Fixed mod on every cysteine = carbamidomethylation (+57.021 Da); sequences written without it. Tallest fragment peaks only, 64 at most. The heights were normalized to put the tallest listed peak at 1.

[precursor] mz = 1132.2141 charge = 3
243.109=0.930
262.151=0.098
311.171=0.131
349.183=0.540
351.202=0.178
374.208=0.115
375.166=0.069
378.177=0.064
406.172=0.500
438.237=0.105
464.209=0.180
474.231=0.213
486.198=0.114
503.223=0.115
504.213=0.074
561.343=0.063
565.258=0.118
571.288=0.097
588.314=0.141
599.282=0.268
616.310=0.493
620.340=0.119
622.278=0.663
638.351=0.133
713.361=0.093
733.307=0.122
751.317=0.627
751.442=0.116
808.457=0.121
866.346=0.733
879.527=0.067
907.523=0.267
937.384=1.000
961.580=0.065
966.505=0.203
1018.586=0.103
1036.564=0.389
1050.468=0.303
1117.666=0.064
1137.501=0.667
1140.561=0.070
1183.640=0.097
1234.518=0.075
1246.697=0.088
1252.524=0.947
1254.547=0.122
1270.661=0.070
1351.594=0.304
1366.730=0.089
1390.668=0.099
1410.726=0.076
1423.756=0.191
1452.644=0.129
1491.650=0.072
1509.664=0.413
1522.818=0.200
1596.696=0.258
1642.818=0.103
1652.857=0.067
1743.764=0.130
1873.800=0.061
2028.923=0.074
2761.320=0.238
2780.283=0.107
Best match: NGAYPLPPGVSSILGVEFSGTVDSLADEGTDSSR [0.99]
Modifications: none
Monoisotopic mass: 3393.6212 Da
Backbone bonds with an ion: 26 of 33
From protein: Enoyl reductase (ER) domain-containing protein (VDGE_08652, A0A444S214)
Location: 54-87
Residues whose order the peaks leave open: N1-A3, P8-V10, S33-R34
Assignments: b3 at 243.109; y2 at 262.151; y3 at 349.183; int. PPGV at 351.202; int. YPL at 374.208; a4 at 378.177; b4 at 406.172; int. PPGVS at 438.237; y4 at 464.209; b5-NH3 at 486.198; b5 at 503.223; int. PLPPGV at 561.343; y5 at 565.258; a6 at 588.314; b6-NH3 at 599.282; b6 at 616.310; y6 at 622.278; b7 at 713.361; y7-H2O at 733.307; y7 at 751.317; y8 at 866.346; y9 at 937.384; b10 at 966.505; y10 at 1050.468; y11 at 1137.501; b12 at 1140.561; y12-H2O at 1234.518; y12 at 1252.524; y13 at 1351.594; b14 at 1366.730; b15 at 1423.756; y14 at 1452.644; y15-H2O at 1491.650; y15 at 1509.664; b16 at 1522.818; y16 at 1596.696; y17 at 1743.764; y28-H2O at 2761.320

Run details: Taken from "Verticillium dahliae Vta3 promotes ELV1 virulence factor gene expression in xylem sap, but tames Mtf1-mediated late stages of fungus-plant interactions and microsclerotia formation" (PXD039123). Sampled organism(s): Verticillium dahliae JR2. Sample conditions: strain: JR2; material: mycelium; medium: potato dextrose medium; time: 5 days growth; extract: GFP-Trap pull-down eluate. The protease here was trypsin. Tandem mass spectra were obtained on Q Exactive HF. Charge deconvolution was applied to those fragments whose charge was readable.